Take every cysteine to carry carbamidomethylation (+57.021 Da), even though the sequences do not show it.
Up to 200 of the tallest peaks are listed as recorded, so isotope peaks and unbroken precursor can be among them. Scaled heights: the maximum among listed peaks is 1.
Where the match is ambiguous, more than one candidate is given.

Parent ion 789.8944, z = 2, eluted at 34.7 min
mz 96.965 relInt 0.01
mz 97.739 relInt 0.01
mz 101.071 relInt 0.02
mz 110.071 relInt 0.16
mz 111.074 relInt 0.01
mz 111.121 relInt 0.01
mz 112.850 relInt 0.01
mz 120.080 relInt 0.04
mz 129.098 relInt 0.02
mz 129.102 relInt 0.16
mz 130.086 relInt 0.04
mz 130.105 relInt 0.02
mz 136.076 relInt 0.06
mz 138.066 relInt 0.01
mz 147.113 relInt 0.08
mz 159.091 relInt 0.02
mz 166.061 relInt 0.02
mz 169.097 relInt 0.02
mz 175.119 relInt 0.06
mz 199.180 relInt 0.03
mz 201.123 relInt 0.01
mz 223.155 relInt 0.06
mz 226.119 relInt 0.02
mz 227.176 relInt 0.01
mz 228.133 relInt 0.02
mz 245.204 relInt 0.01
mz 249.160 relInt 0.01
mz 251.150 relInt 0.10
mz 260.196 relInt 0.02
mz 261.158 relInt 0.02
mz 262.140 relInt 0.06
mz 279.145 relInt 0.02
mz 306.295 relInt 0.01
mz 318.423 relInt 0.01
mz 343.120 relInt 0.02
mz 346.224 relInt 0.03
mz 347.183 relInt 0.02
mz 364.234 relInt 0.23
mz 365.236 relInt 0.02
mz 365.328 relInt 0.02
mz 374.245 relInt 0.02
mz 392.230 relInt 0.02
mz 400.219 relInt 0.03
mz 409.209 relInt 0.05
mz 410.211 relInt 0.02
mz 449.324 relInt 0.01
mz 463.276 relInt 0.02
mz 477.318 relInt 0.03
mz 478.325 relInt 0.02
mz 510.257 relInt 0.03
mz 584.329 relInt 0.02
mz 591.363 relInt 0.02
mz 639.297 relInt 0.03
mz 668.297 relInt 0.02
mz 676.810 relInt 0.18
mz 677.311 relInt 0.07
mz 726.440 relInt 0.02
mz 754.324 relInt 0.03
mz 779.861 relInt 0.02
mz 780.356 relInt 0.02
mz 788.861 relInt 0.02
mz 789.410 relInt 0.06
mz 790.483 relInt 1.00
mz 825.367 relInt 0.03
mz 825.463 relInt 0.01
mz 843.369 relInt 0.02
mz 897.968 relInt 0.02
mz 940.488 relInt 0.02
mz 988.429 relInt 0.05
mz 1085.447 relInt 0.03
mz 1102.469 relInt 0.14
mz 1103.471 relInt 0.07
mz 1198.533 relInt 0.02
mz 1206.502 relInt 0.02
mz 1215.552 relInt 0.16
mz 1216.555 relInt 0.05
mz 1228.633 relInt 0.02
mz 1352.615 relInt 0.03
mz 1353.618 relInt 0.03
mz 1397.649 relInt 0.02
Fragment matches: 147.113 is y1 +K, 262.140 is y2 +D, 409.209 is y3 +F, 510.257 is y4 +T, 639.297 is y5 +E, 754.324 is y6 +D, 825.367 is y7 +A, 988.429 is y8 +Y, 1102.469 is y9 +N, 1215.552 is y10 +L, 1352.615 is y11 +H, 676.810 is y11++, 227.176 is b2 +IL, 364.234 is b3 +H, 477.318 is b4 +L, 591.363 is b5 +N, 825.463 is b7 +YA, 940.488 is b8 +D, 129.102 is y1-H2O, 130.086 is y1-NH3, 1085.447 is y9-NH3, 1198.533 is y10-NH3, 668.297 is y11-NH3++, 346.224 is b3-H2O, 199.180 is a2, 449.324 is a4, 223.155 is int(LH-CO), 228.133 is int(LN), 251.150 is int(LH), 110.071 is immonium H, 120.080 is immonium F, 136.076 is immonium Y, 111.074 is immonium H iso1, 130.105 is y1-H2O iso1, 365.236 is b3 iso1, 410.211 is y3 iso1, 478.325 is b4 iso1, 677.311 is y11++ iso1, 1103.471 is y9 iso1, 1216.555 is y10 iso1, 1353.618 is y11 iso1
Shortlist:
* ILHLNYADETFDK: 99%
Chemical formula: C72H107N17O23
Monoisotopic mass: 1577.7726 Da
Share of listed intensity explained: 58%
Bond coverage: 11 of 12
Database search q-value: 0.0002
Termini: one end was not made by the enzyme
Order not fixed by the main ion series: none

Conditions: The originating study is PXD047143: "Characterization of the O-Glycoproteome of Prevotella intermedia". The biological source of the sample is Prevotella intermedia ATCC 25611 = DSM 20706. Sample conditions: strain: ATCC 25611. The protease used was trypsin. Instrument = Orbitrap Fusion Lumos.